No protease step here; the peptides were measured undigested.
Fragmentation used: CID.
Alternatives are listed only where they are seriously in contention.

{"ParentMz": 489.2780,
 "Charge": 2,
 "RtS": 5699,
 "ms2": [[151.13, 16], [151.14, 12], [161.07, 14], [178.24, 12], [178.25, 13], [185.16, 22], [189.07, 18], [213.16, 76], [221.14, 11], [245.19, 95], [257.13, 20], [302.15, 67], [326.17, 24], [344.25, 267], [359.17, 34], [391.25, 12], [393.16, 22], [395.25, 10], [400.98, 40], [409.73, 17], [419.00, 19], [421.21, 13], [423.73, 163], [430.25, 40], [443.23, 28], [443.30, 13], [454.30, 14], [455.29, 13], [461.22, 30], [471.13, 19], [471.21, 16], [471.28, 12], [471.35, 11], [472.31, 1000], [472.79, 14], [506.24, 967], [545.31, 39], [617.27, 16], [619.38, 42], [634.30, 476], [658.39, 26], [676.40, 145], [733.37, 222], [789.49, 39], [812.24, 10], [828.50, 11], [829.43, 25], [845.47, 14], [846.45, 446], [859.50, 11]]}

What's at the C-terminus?
Leucine or isoleucine (L/I).

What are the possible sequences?
GMIGFQVLL
Probability: 0.99

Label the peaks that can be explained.
a2 161.07
int VL-CO 185.16
b2 189.07
int VL 213.16
y2 245.19
b3 302.15
y3 344.25
b4 359.17
y4-NH3 455.29
y4 472.31
b5 506.24
b6-NH3 617.27
y5 619.38
b6 634.30
y6 676.40
b7 733.37
y7 789.49
b8-NH3 829.43
b8 846.45

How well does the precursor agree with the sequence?
Using the theoretical m/z of 489.2781, one obtains an error of -0.1 ppm.

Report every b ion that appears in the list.
b2, b3, b4, b5, b6, b7 and b8.

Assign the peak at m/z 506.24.
Ion: b5. m/z: 506.24. Corresponds to the first 5 residues (GMIGF), charge 1+.

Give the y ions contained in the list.
y2, y3, y4, y5, y6 and y7.